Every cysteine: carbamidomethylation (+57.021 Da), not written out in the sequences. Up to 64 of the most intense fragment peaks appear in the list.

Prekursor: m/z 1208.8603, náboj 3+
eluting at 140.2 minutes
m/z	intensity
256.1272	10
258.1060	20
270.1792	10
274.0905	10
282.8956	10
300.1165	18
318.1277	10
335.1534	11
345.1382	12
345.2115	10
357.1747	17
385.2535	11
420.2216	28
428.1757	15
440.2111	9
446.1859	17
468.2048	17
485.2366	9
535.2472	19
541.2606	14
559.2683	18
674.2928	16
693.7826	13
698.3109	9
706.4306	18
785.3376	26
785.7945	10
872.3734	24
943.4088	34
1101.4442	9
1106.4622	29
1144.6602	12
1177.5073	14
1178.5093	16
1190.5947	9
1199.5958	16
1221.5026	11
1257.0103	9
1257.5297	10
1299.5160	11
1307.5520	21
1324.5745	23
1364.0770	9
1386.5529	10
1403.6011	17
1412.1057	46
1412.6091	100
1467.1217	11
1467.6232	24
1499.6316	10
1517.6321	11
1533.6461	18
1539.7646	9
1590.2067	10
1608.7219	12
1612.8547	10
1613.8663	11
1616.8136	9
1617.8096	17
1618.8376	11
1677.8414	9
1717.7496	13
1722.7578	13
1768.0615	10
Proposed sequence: TSEQLDQPITACCFNHNGNIFAYASSYDWSK
Conf.: almost certain
PTMs: only the fixed ones
Chemical formula: C158H226N42O53S2
Precursor mass error: -3.6 ppm
Matched intensity: 63%
Bond coverage: 16 of 30
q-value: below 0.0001
From protein: Rae1 protein homolog (RAE1, A0A671TL94)
Protein's organism: Sparus aurata
Residues whose order the peaks leave open: T1-E3, P8-H16, G18-I20, W29-K31
Peak assignments:
1412.6091: y24^2+ isotope
1412.1057: y24^2+
943.4088: y8
1106.4622: y9
420.2216: y3
785.3376: y6
872.3734: y7
1467.6232: y25-NH3^2+
1324.5745: y11
1307.5520: y11-NH3
258.1060: internal EQ
535.2472: y4
300.1165: b3-H2O
559.2683: b5
1533.6461: y26^2+
446.1859: b4
1403.6011: y24-NH3^2+
357.1747: internal QLD
674.2928: b6
1178.5093: y10 isotope
428.1757: b4-H2O
1177.5073: y10
541.2606: b5-H2O
1722.7578: y15
1608.7219: y14
345.1382: internal SEQ
1467.1217: y25-H2O^2+
1590.2067: y27^2+
318.1277: b3
698.3109: y5

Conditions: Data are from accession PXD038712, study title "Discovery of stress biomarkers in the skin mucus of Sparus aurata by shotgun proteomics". The biological material was derived from Sparus aurata. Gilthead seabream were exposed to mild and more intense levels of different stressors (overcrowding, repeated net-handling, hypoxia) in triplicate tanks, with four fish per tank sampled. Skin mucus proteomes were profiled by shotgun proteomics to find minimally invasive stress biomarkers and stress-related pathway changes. Conditions of this sample: material: skin mucus; treatment: hypoxia. The digest was prepared with trypsin. MS instrument: Q Exactive.